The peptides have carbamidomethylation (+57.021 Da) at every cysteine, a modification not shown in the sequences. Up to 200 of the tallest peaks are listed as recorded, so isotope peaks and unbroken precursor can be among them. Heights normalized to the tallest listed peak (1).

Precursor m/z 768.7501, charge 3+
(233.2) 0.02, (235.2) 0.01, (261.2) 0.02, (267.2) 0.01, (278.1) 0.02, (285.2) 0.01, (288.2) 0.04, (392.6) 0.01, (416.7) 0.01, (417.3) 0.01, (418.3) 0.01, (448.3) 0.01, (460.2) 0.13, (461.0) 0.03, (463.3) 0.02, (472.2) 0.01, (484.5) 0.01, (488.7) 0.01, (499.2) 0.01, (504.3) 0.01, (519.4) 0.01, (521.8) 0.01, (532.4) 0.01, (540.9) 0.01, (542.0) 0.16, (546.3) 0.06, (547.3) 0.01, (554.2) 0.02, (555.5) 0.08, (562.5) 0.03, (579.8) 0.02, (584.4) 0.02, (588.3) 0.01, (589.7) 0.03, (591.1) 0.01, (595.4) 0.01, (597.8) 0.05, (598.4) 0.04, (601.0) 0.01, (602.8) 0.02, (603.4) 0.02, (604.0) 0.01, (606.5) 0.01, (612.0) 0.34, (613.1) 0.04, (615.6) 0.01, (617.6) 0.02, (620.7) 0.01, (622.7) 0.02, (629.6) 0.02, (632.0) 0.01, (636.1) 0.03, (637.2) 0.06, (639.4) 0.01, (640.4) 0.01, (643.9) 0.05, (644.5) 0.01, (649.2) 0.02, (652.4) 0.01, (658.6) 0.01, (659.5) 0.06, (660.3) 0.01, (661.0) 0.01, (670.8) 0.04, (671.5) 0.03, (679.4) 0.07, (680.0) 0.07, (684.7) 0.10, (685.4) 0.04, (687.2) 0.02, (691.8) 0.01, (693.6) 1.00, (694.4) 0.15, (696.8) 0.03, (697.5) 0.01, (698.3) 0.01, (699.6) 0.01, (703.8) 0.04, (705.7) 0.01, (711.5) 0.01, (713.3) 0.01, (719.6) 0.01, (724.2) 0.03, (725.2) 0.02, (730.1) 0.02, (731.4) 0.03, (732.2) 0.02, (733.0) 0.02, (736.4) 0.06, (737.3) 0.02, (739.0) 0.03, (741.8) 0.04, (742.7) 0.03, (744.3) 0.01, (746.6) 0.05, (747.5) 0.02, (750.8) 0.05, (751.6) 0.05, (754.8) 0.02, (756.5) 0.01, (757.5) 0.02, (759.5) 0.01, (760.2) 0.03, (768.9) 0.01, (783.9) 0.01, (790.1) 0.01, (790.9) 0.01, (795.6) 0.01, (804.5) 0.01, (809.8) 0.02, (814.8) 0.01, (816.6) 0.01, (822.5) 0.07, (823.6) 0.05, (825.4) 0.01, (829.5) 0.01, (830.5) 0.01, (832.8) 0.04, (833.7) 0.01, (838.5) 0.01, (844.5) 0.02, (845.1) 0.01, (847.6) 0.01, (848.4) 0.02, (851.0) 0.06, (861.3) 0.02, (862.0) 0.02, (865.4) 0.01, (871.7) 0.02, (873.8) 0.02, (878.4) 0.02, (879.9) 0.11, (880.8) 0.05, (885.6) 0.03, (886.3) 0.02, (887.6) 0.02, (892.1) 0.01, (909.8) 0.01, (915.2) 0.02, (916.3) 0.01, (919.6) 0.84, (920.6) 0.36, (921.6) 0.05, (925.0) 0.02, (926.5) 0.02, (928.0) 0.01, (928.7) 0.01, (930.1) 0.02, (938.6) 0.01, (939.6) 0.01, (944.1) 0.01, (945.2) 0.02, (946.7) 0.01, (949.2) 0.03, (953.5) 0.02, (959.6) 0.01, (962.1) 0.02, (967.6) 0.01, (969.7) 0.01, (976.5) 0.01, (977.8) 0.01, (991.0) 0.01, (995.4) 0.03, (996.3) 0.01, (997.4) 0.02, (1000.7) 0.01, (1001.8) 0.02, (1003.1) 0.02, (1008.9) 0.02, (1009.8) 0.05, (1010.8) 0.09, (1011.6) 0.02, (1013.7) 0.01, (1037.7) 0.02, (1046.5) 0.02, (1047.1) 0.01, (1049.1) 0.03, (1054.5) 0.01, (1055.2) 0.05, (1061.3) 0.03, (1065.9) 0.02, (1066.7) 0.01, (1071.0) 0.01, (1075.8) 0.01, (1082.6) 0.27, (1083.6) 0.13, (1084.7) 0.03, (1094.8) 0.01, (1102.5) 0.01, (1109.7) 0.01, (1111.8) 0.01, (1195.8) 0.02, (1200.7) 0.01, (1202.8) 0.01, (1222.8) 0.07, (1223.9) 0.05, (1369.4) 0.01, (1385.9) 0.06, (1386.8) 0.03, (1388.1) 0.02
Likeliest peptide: GKVPHSLIYNIYPYLEEIR (very high, 99%)
Molecular formula: C109H166N26O29
Backbone bonds with an ion: 8 of 18
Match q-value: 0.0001
Protein's organism: Trypanosoma brucei
Precursor neutral mass: 2303.228 Da
Peaks accounted for: 288.2: y2, 460.2: y7^2, 542.0: y8^2, 546.3: y4, 547.3: y4 13C, 555.5: b10^2, 598.4: y9^2, 612.0: b11^2, 659.5: y5, 660.3: y5 13C, 684.7: b12-H2O^2, 693.6: b12^2, 822.5: y6, 879.9: b15^2, 919.6: y7, 920.6: y7 13C, 1010.8: y16^2, 1082.6: y8, 1083.6: y8 13C, 1195.8: y9, 1222.8: b11, 1223.9: b11 13C, 1385.9: b12, 1386.8: b12 13C

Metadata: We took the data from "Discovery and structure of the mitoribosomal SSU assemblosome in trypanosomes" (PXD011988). Organism: Trypanosoma brucei brucei TREU927. Affinity-purified small subunit assembly intermediate of the Trypanosoma brucei mitochondrial ribosome was analysed by LC-MS/MS to inventory mitoribosomal proteins and maturation factors. The inventory supported a cryo-EM structure. No comparison groups are designed. Proteolysis: trypsin. Measurements were performed with LTQ Orbitrap Elite as the instrument. Low-resolution MS/MS; allow 0.5 m/z on fragment masses.